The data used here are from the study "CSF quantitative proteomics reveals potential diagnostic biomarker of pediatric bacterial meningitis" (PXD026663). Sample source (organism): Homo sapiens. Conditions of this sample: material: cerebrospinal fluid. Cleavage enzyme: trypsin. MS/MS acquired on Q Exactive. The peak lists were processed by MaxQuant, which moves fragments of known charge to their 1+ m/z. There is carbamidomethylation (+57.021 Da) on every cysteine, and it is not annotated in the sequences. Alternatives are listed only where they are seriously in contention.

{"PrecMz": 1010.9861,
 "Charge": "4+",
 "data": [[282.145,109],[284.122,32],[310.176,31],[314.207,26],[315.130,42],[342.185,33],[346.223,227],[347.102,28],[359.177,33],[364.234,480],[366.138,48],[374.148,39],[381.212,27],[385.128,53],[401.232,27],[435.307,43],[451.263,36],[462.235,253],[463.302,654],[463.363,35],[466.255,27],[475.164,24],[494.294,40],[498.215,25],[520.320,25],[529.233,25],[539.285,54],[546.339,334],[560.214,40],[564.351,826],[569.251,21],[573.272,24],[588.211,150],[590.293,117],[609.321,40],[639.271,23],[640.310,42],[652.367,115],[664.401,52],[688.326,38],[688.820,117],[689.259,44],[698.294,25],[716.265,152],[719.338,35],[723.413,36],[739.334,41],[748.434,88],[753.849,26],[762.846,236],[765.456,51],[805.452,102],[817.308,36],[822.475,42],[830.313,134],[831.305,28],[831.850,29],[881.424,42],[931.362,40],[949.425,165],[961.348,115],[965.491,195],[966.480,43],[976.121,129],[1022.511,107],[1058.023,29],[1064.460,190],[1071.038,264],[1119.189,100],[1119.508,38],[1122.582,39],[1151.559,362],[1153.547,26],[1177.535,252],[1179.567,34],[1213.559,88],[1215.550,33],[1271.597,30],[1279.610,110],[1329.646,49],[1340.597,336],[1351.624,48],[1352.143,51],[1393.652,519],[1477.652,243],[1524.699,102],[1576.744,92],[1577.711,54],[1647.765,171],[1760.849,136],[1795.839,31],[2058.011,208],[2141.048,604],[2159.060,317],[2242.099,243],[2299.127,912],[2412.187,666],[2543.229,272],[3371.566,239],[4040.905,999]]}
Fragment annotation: no ion series assigned
Best match: unidentified
Observed mass: 4039.915 Da